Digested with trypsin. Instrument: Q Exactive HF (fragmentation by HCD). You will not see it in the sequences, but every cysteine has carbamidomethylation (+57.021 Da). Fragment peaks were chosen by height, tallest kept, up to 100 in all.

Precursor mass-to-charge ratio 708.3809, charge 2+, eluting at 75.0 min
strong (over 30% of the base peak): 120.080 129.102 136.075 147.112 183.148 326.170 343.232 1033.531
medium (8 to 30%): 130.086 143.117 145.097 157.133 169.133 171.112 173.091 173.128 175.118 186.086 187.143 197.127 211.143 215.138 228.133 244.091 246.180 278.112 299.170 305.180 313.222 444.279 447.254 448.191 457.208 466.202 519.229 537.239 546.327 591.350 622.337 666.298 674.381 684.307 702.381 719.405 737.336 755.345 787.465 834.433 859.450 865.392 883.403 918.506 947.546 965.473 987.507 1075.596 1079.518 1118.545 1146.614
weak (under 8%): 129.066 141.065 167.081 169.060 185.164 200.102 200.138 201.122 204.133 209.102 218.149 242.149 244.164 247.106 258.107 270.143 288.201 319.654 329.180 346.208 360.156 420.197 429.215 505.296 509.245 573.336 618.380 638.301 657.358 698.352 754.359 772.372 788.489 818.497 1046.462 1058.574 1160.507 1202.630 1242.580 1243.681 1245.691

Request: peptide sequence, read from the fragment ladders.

Precursor neutral mass is 1414.747 Da (m/z 708.3809, charge state 2+).

y ions in order from the C-terminus, measured from water plus a proton (19.018):
y1 147.112: +128.094 = K
y2 218.149: +71.037 = A
y3 346.208: +128.059 = Q
y4 447.254: +101.046 = T
y5 546.327: +99.073 = V
y6 674.381: +128.054 = Q
y7 787.465: +113.084 = L/I
y8 918.506: +131.041 = M
y9 1033.531: +115.025 = D
y10 1146.614: +113.083 = L/I
Gap from the last y ion to MH+: 269.14 = residues not identified by this step

Starting from a proton (1.007), the b series reads from the N-terminus:
b2 173.091: +172.084 = a gap that fits A + T (order open)
b3 270.143: +97.052 = P

Combined: (172.084 Da)PLDMLQVTQAK. These steps give only the mass of each gap. L is written for L/I.

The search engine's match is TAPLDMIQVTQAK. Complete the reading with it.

TA accounts for the 172.084 gap (calc. 172.085).
Calculated mass 1414.749 Da; observed 1414.747 Da.

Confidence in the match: 0.99
Fragment assignments:
129.10: y1-H2O
130.09: y1-NH3
145.10: a2
147.11: y1
173.09: b2
200.14: y2-H2O
201.12: y2-NH3
218.15: y2
242.15: a3
270.14: b3
326.17: int PLD
329.18: y3-NH3
346.21: y3
360.16: int LDM
447.25: y4
457.21: int PLDM
546.33: y5
622.34: y11++
657.36: y6-NH3
674.38: y6
698.35: int PLDMIQ
787.47: y7
918.51: y8
1033.53: y9
1146.61: y10